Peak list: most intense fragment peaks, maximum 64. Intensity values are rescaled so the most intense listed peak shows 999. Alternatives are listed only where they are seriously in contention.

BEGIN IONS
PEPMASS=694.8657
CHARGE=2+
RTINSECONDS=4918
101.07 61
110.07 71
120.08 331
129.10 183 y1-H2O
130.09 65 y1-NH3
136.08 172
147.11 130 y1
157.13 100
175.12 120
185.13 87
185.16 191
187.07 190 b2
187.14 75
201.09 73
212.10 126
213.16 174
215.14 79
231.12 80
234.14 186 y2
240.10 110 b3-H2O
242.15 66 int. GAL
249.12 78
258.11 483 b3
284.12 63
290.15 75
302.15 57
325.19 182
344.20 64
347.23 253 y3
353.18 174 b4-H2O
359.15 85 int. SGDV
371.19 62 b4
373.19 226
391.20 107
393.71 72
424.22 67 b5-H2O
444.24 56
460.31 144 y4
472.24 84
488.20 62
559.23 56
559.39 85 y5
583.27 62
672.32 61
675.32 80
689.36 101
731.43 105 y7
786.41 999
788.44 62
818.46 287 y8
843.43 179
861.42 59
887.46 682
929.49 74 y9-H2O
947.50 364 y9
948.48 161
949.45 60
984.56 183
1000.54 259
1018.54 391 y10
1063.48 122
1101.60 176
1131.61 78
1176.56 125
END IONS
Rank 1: EGALAESGDVILSK, probability 99%
Modifications: none
Molecular formula: C59H101N15O23
Theoretical neutral mass: 1387.7195 Da
Precursor mass error: -1.9 ppm
Measured neutral mass: 1387.717 Da

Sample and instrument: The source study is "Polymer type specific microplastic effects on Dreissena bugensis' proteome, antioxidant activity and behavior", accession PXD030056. The origin of the sample is Dreissena rostriformis bugensis. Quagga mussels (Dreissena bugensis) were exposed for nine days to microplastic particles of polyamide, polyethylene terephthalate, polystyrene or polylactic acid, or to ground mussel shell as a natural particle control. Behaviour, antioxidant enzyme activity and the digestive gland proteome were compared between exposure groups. Experimental condition: material: digestive gland. The peptides come from proteins digested with trypsin. The data come from Q Exactive HF-X.